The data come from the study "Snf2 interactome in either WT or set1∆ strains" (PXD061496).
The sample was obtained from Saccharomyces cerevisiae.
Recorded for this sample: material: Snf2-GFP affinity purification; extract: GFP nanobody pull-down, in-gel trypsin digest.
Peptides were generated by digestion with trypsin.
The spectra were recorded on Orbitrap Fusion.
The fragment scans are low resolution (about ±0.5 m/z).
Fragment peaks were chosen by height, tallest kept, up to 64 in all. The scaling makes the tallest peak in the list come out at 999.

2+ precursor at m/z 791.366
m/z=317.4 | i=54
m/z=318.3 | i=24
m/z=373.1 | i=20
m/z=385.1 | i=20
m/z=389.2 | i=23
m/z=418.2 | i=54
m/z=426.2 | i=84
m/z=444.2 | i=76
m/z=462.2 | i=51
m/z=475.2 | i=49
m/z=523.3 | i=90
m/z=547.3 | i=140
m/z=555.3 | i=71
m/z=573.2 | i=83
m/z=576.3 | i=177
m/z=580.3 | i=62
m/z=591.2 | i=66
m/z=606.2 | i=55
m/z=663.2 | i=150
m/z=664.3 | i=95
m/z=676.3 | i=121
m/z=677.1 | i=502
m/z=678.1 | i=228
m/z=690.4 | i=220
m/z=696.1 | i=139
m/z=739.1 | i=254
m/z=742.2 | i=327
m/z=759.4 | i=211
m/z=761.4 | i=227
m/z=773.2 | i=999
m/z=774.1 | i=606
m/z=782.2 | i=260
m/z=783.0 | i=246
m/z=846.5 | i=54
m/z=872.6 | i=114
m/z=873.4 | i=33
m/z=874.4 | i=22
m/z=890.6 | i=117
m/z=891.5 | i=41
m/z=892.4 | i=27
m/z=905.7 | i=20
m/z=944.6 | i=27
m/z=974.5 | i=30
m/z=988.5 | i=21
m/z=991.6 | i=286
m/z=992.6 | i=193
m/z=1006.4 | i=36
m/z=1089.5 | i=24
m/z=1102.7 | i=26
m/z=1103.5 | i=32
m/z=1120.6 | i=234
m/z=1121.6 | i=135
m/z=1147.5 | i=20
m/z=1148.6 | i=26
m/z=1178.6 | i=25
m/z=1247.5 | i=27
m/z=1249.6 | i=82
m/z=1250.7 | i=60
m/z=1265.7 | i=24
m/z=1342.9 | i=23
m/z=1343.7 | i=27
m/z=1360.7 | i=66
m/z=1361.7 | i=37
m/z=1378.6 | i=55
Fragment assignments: 317.4 (y3) | 418.2 (y4) | 475.2 (y5) | 576.3 (y6) | 690.4 (y7) | 761.4 (y8) | 890.6 (y9) | 991.6 (y10) | 1120.6 (y11) | 1249.6 (y12) | 462.2 (b5) | 591.2 (b6) | 892.4 (b9) | 1006.4 (b10) | 1378.6 (b14) | 872.6 (y9-H2O) | 974.5 (y10-NH3) | 1102.7 (y11-H2O) | 1103.5 (y11-NH3) | 739.1 (y15-H2O++) | 444.2 (b5-H2O) | 573.2 (b6-H2O) | 988.5 (b10-H2O) | 1089.5 (b11-H2O) | 1147.5 (b12-NH3) | 1247.5 (b13-H2O) | 1360.7 (b14-H2O) | 782.2 (prec-H2O++) | 891.5 (y9 isotope) | 992.6 (y10 isotope) | 1121.6 (y11 isotope) | 1250.7 (y12 isotope)
Candidates, best first:
- SGSTEETT[+27.9949]ANTGTIGK, probability 90%
Modified residues: formylation on T8
Elemental formula: C62H104N18O30
Calculated monoisotopic mass: 1580.7166 Da
Share of listed intensity explained: 41%
Bonds covered: 11 of 15
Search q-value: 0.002
From protein: Transcription initiation factor TFIID subunit 14 (TAF14, P35189)
Taxon: Saccharomyces cerevisiae
Measured neutral mass: 1580.717 Da